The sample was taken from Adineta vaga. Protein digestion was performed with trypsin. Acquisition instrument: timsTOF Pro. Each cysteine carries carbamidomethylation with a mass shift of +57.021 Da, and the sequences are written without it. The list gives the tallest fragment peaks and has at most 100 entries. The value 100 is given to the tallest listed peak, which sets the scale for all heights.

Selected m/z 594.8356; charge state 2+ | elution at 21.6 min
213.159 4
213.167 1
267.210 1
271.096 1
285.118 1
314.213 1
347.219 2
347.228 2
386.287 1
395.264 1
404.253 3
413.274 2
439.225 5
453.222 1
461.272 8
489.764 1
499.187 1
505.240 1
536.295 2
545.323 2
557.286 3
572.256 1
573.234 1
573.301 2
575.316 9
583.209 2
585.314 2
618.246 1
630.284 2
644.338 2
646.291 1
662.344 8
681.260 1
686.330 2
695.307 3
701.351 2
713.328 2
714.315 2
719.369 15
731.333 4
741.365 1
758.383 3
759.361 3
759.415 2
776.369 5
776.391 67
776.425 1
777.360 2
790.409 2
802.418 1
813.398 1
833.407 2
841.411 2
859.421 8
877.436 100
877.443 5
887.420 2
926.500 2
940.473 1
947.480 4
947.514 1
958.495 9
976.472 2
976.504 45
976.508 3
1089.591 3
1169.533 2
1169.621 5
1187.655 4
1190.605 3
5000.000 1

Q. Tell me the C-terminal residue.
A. It is lysine (K).

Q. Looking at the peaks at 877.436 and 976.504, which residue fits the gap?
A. Subtraction gives 99.068, which matches the residue mass of valine (V) (99.068).

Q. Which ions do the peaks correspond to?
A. 662.344 (y6); 719.369 (y7); 776.391 (y8); 877.436 (y9); 439.225 (y9(2+)); 976.504 (y10); 1089.591 (y11); 213.159 (b2); 413.274 (b4); 644.338 (y6-H2O); 701.351 (y7-H2O); 758.383 (y8-H2O); 759.361 (y8-NH3); 859.421 (y9-H2O); 958.495 (y10-H2O); 536.295 (y11-H2O(2+)); 395.264 (b4-H2O)

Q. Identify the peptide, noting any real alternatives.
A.
- VLVTGGVSNNTK: fairly confident, 95%

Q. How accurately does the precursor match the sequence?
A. Calc. m/z 594.8328, error +4.7 ppm.